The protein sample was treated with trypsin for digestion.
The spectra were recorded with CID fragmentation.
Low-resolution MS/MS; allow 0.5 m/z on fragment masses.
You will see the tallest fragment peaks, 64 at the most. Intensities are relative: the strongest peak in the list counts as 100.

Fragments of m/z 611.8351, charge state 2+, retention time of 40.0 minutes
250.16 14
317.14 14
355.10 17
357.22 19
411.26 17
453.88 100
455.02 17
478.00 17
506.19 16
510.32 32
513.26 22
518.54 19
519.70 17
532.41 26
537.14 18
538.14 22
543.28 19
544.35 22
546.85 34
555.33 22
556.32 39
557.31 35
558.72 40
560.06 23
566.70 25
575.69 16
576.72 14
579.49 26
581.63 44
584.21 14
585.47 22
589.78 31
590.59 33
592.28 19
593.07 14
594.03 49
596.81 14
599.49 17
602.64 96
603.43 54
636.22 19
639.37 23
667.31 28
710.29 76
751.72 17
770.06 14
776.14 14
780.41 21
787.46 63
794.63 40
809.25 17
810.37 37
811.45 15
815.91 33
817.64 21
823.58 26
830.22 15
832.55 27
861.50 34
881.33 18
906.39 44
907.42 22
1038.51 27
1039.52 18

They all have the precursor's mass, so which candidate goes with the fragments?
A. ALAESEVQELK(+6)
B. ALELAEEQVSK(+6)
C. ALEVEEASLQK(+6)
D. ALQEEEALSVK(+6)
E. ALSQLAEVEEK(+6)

Answer: E
Matched b and y ion counts: 4 for A, 5 for B, 5 for C, 3 for D and 10 for E.

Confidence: 0.99
Assignments: 411.26 [y3], 510.32 [y4], 513.26 [b5], 584.21 [b6], 602.64 [precursor-H2O 2+], 639.37 [y5], 710.29 [y6], 823.58 [y7], 1038.51 [y9], 1039.52 [y9 iso1]